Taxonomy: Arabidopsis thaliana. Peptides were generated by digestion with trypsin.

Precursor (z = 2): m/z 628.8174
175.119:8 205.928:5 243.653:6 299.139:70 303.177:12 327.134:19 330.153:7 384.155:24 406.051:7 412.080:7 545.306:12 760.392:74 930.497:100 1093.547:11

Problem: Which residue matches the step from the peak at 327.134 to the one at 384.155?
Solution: With a residue mass of 57.021, glycine (G) matches the gap of 57.021.

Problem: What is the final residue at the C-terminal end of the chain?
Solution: R (arginine).

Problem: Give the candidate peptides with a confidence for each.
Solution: YYGISQIEQR, very high

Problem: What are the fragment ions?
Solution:
mz,ion
175.119,y1
299.139,a2
303.177,y2
327.134,b2
384.155,b3
545.306,y4
760.392,y6
930.497,y8

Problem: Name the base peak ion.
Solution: mz=930.497; ion=y8; description=the last 8 residues (GISQIEQR), charge 1+

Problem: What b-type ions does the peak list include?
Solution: b2 and b3.

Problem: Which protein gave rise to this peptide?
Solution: COP9 signalosome complex subunit 4 (CSN4, Q8L5U0), residues 200 to 209; it is shared, with other genes numbering 2.

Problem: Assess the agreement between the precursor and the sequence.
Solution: We calculate m/z 628.8171, so the error is +0.4 ppm.